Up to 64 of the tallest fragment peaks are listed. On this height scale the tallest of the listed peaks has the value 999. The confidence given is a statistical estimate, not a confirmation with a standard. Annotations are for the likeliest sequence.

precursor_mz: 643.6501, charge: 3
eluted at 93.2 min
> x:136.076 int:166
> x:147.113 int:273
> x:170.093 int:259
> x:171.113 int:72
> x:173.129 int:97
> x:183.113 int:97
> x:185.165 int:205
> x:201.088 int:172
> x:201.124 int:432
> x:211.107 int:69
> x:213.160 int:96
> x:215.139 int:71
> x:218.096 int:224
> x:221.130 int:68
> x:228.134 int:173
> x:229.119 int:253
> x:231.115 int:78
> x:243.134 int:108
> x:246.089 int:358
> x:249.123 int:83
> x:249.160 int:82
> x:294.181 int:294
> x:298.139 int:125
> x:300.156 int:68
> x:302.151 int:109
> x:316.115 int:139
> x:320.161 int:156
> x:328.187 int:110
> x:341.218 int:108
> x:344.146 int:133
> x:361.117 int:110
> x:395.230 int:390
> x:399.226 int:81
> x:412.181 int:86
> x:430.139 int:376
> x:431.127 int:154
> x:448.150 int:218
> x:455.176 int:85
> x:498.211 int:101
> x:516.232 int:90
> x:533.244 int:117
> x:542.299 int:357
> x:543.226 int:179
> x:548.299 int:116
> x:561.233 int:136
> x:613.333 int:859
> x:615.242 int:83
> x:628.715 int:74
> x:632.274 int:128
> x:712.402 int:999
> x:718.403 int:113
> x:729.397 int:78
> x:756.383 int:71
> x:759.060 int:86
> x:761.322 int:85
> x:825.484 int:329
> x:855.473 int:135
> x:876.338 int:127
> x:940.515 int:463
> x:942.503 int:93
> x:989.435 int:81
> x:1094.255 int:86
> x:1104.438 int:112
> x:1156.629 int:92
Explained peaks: 147.113 is y1 +K; 294.181 is y2 +F; 395.230 is y3 +T; 542.299 is y4 +F; 613.333 is y5 +A; 712.402 is y6 +V; 825.484 is y7 +I; 940.515 is y8 +D; 246.089 is b2 +NM; 361.117 is b3 +D; 448.150 is b4 +S; 561.233 is b5 +I; 632.274 is b6 +A; 761.322 is b7 +E; 876.338 is b8 +D; 989.435 is b9 +L; 1104.438 is b10 +D; 430.139 is b4-H2O; 431.127 is b4-NH3; 543.226 is b5-H2O; 615.242 is b6-NH3; 218.096 is a2; 171.113 is internal VA; 173.129 is internal SI-CO; 183.113 is internal SI-H2O; 185.165 is internal IV-CO; 201.088 is internal AE; 201.124 is internal SI; 213.160 is internal IV; 221.130 is internal FT-CO; 229.119 is internal DL; 231.115 is internal FT-H2O; 249.123 is internal FT; 302.151 is internal AFT-H2O; 316.115 is internal AED; 320.161 is internal AFT; 328.187 is internal DIV; 344.146 is internal DLD; 399.226 is internal DIVA
Proposed peptides:
  NMDSIAEDLDIVAFTFK (confidence 0.99)
Monoisotopic mass: 1927.9237 Da; Precursor error: +2.5 ppm; Bond coverage: 15 of 16; Residues the ladder does not order: N1-M2

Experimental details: The digesting enzyme was trypsin. Fragmentation technique: HCD.